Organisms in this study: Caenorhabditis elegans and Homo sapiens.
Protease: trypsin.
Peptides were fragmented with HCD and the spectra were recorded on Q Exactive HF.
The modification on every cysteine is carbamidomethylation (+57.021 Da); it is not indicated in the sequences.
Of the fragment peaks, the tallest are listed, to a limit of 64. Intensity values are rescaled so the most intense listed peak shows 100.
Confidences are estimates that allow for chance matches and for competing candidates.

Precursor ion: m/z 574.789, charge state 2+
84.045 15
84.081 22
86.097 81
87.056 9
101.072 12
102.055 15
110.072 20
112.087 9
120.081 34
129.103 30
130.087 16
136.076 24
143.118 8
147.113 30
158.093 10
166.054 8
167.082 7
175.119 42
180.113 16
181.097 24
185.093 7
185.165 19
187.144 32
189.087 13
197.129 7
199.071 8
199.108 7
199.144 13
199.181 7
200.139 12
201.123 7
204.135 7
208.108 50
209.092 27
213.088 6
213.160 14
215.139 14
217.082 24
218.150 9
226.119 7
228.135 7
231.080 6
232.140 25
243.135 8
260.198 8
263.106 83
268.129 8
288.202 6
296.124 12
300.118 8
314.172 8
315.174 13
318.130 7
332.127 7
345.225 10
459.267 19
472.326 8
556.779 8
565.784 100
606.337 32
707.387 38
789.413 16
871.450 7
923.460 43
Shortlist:
1. QPSETFNLGR (firm)
Bonds covered: 7 of 9; Source protein: Transthyretin-like family protein (ttr-7, Q7YZH4); Protein positions: 117-126; Taxon: Caenorhabditis elegans; Precursor neutral mass: 1147.563 Da; Order not fixed by the main ion series: Q1-P2, S3-E4
Labelled peaks: 175.119 [y1]; 232.140 [y2]; 345.225 [y3]; 459.267 [y4]; 606.337 [y5]; 707.387 [y6]; 923.460 [y8]; 226.119 [b2]; 158.093 [y1-NH3]; 208.108 [b2-H2O]; 209.092 [b2-NH3]; 296.124 [b3-NH3]; 101.072 [a1]; 565.784 [parent-H2O++]; 167.082 [int PS-H2O]; 185.093 [int PS]; 189.087 [int SE-CO]; 199.071 [int SE-H2O]; 200.139 [int NL-CO]; 217.082 [int SE]; 228.135 [int NL]; 300.118 [int SET-H2O]; 318.130 [int SET]; 84.045 [immonium E-H2O]; 86.097 [immonium L/I]; 87.056 [immonium N]; 102.055 [immonium E]; 112.087 [immonium R-NH3]; 120.081 [immonium F]